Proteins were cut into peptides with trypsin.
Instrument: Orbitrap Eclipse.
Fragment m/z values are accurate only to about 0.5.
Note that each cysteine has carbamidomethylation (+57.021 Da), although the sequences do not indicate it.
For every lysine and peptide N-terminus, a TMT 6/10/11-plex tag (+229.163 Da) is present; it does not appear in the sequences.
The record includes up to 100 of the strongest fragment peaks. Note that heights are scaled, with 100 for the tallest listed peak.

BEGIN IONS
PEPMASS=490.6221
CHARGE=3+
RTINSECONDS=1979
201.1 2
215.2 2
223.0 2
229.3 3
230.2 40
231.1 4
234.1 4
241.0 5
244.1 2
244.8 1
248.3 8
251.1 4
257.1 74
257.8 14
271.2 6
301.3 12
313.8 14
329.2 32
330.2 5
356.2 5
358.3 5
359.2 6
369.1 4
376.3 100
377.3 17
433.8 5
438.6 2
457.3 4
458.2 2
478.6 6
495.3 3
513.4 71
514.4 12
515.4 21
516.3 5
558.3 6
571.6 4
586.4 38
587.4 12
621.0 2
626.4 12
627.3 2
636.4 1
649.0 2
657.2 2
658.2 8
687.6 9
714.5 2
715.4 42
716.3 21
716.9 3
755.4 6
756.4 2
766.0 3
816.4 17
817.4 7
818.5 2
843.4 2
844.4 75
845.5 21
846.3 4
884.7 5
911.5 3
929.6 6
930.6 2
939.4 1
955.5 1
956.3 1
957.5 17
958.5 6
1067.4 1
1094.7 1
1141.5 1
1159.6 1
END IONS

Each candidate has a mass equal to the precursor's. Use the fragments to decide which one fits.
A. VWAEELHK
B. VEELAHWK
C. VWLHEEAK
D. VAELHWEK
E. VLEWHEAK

(A)

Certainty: almost certain
What each peak is: 257.1 is y2 2+ | 301.3 is a1 | 313.8 is y3 2+ | 329.2 is b1 | 376.3 is y1 | 377.3 is y1 isotope | 433.8 is y5-H2O 2+ | 495.3 is y2-H2O | 513.4 is y2 | 514.4 is y2 isotope | 515.4 is b2 | 516.3 is b2 isotope | 558.3 is a3 | 571.6 is y7 2+ | 586.4 is b3 | 587.4 is b3 isotope | 626.4 is y3 | 627.3 is y3 isotope | 715.4 is b4 | 716.3 is b4 isotope | 755.4 is y4 | 756.4 is y4 isotope | 816.4 is a5 | 844.4 is b5 | 845.5 is b5 isotope | 884.7 is y5 | 957.5 is b6 | 958.5 is b6 isotope